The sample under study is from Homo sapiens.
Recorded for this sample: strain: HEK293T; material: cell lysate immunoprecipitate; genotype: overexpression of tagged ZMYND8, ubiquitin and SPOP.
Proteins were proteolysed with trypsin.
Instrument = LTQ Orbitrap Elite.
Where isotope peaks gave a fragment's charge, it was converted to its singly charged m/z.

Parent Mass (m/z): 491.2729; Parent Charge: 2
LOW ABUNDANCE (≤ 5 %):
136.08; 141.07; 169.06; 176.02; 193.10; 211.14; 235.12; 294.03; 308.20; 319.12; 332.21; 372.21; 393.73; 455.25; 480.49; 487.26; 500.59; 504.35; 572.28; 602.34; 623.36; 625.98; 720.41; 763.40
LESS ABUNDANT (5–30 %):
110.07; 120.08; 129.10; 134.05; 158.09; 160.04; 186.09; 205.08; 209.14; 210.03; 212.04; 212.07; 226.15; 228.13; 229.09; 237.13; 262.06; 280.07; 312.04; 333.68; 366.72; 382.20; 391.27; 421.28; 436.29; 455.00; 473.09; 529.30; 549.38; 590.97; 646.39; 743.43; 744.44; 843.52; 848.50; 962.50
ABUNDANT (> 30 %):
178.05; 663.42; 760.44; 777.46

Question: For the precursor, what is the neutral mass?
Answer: Neutral mass = 2 × (m/z − 1.00728) = 980.531 Da.

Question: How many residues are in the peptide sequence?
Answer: Its length is 9 residues.

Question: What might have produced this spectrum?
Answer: {"KPPLLNNAD": "99%"}

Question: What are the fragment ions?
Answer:
y1	134.05
y2	205.08
b2	226.15
int(PPL)	308.20
y3	319.12
b6(2+)	332.21
int(PPLL)	421.28
b4	436.29
b5	549.38
int(PLLNNA)	623.36
b6-17	646.39
b6	663.42
b7-17	760.44
b7	777.46
b8	848.50